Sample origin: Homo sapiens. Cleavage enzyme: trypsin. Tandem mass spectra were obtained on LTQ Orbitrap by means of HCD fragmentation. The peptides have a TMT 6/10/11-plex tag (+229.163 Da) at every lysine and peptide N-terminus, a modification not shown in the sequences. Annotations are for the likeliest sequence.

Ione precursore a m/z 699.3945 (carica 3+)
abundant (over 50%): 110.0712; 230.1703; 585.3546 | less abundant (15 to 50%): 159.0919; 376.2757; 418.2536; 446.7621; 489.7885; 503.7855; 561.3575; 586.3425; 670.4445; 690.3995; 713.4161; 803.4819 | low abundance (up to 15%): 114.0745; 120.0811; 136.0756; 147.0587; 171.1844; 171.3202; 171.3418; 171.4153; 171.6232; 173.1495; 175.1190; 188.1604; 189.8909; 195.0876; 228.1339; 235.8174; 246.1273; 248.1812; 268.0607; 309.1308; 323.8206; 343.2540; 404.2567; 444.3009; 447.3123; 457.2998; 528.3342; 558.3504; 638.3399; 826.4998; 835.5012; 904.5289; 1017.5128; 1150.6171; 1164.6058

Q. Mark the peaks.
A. 376.2757 = y1 +K | 447.3123 = y2 +A | 561.3575 = y3 +N | 690.3995 = y4 +E | 803.4819 = y5 +L | 904.5289 = y6 +T | 343.2540 = b1 +L | 457.2998 = b2 +N | 528.3342 = b3 +A | 585.3546 = b4 +G | 835.5012 = b6 +LH | 418.2536 = b6(2+) | 446.7621 = b7(2+) +G | 503.7855 = b8(2+) +N | 638.3399 = b10-H2O(2+) | 195.0876 = internal HG | 309.1308 = internal HGN | 110.0712 = immonium H | 159.0919 = immonium W | 230.1703 = whole tag

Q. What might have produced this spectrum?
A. LNAGLHGNWTLENAK
ID confidence: 0.99
Also possible: n/a

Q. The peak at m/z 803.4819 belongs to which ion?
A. m/z 803.4819: y5, the last 5 residues (LENAK), charge 1+.

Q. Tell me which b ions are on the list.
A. b1, b2, b3, b4, b6, b7 and b8.

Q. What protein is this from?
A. ATP-dependent RNA helicase A (DHX9, Q08211), residues 168 to 182.

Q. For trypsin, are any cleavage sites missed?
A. Missed cleavages: none.